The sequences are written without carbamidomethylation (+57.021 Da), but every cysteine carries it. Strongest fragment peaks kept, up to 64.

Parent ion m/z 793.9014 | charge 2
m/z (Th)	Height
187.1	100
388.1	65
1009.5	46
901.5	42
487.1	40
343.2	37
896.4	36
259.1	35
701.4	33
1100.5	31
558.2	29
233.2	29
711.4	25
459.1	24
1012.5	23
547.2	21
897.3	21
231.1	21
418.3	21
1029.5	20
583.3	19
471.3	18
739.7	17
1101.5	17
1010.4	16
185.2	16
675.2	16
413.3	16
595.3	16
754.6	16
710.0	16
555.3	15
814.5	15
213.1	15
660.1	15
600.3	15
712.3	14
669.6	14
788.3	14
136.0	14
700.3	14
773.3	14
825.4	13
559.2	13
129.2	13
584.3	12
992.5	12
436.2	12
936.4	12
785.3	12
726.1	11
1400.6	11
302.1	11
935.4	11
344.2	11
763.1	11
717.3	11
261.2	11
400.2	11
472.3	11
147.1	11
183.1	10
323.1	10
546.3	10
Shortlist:
1. ALGGHFQGQLIYDPA | confident, 99%
Calculated mass: 1585.7889 Da; Precursor mass error: -0.4 ppm; Share of listed intensity explained: 30%; Bonds covered: 8 of 14; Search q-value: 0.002; Protein: D-fructose 1,6-bisphosphatase class 2/sedoheptulose 1,7-bisphosphatase (Tery_0948, Q117I5); Residues: 235-249; Peptide ends: one end was not made by the enzyme; Residues the ladder does not order: A1-L2, G3-H5, G8-Q9, I11-Y12, P14-A15
Fragment annotation:
136.0,immonium Y
185.2,b2
187.1,y2
302.1,y3
418.3,b5-H2O
436.2,b5
555.3,a6
583.3,b6
711.4,b7
712.3,b7 isotope
896.4,b9
897.3,b9 isotope
992.5,b10-NH3
1009.5,b10
1010.4,b10 isotope
1400.6,b13

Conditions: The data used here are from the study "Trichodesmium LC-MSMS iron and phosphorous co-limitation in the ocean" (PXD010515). The biological source of the sample is Trichodesmium erythraeum IMS101. Conditions of this sample: strain: IMS101. Peptides were generated by digestion with trypsin. The data come from Orbitrap Fusion. The fragment scans are low resolution (about ±0.5 m/z).